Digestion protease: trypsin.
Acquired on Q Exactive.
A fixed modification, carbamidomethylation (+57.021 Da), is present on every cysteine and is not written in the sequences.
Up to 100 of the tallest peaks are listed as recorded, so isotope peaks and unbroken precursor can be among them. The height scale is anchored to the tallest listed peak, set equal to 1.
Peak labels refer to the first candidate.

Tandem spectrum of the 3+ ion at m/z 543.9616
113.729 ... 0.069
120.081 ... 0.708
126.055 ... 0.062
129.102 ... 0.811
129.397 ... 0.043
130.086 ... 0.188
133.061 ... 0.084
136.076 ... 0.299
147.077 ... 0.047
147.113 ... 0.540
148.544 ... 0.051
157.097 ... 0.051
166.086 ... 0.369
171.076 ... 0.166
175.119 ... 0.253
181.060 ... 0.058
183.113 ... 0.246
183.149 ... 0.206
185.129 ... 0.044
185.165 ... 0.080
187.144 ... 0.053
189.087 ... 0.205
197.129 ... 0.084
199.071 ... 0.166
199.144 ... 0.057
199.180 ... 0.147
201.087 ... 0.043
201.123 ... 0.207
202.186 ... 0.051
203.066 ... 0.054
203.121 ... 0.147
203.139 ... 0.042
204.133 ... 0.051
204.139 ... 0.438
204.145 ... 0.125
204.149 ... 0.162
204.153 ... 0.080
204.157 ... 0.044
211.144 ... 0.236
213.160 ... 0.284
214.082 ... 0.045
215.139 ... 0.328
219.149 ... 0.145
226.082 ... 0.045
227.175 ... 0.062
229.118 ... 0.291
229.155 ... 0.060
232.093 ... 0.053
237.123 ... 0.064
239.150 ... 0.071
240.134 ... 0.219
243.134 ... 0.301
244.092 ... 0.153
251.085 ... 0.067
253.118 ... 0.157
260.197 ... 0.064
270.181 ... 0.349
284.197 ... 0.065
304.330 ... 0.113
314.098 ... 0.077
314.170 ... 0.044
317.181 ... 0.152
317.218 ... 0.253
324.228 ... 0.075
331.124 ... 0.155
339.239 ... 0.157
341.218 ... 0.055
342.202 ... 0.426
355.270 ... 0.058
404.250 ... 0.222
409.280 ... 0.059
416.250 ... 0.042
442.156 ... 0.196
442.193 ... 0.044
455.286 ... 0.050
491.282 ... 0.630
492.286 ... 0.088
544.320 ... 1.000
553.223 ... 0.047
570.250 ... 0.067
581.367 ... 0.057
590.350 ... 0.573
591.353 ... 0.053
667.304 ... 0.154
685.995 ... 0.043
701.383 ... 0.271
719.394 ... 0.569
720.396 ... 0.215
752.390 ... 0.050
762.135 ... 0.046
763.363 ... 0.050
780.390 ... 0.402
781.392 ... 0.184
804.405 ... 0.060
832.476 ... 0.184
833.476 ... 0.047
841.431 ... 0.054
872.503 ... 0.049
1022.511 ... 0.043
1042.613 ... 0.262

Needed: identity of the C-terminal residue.
K, lysine.

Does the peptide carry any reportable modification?
Nope.

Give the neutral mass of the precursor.
1628.863 Da, i.e. (m/z − 1.00728) × 3.

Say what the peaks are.
129.102 y1-H2O, 130.086 y1-NH3, 147.113 y1, 189.087 a2, 199.071 b2-H2O, 214.082 int SSG-H2O, 232.093 int SSG, 260.197 y2, 314.098 b3-H2O, 317.218 y3, 324.228 int PLI, 331.124 int SDQ, 339.239 int KPL, 342.202 int IEV, 404.250 y4, 442.156 b4-H2O, 455.286 int LIEV, 491.282 y5, 492.286 y5 M+1, 570.250 b5-H2O, 590.350 y6, 591.353 y6 M+1, 667.304 b6-H2O, 701.383 y7-H2O, 719.394 y7, 720.396 y7 M+1, 780.390 b7-H2O, 781.392 b7-H2O M+1, 832.476 y8, 833.476 y8 M+1, 1022.511 b9-H2O, 1042.613 y10

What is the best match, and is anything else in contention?
ESDQKPLIEVSSGLK
Estimated confidence: 99%
Other candidates: nothing close

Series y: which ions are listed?
y1, y2, y3, y4, y5, y6, y7, y8 and y10.

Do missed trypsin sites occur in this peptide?
No.

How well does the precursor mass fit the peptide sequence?
+0.5 ppm, based on a calculated m/z of 543.9613.